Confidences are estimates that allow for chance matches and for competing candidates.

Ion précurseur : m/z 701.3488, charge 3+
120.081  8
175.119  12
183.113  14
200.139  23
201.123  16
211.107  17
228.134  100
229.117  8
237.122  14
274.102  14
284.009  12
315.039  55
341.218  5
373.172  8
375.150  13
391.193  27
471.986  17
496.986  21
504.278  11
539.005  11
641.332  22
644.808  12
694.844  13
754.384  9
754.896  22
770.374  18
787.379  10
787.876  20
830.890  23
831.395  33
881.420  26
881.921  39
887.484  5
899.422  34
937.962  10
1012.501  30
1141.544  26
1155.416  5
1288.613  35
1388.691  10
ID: INITSGEVFEIEEHISER (99%)
Chemical formula: C91H144N24O33
Monoisotopic mass: 2101.0328 Da
Precursor mass error: -3.9 ppm
Intensity explained: 74%
Taxon: Homo sapiens
Residues the ladder does not order: I1-N2, G6-V8, S16-E17
Peak identities: 120.081: Imm-F, 175.119: y(1), 183.113: IS-H2O internal, 200.139: a(2), 201.123: IS internal, 211.107: b(2)-NH3, 228.134: b(2), 229.117: EV internal, 274.102: SGE internal, 341.218: b(3), 373.172: SGEV internal, 375.150: TSGE internal, 391.193: y(3), 504.278: y(4), 641.332: y(5), 644.808: y(10)^2+, 770.374: y(6), 787.379: y(13)^2+, 830.890: y(14)^2+, 831.395: y(14)^2+ isotope, 881.420: y(15)^2+, 881.921: y(15)^2+ isotope, 899.422: y(7), 937.962: y(16)^2+, 1012.501: y(8), 1141.544: y(9), 1288.613: y(10)

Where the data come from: The sample was obtained from Homo sapiens. For these spectra the fragmentation method was HCD.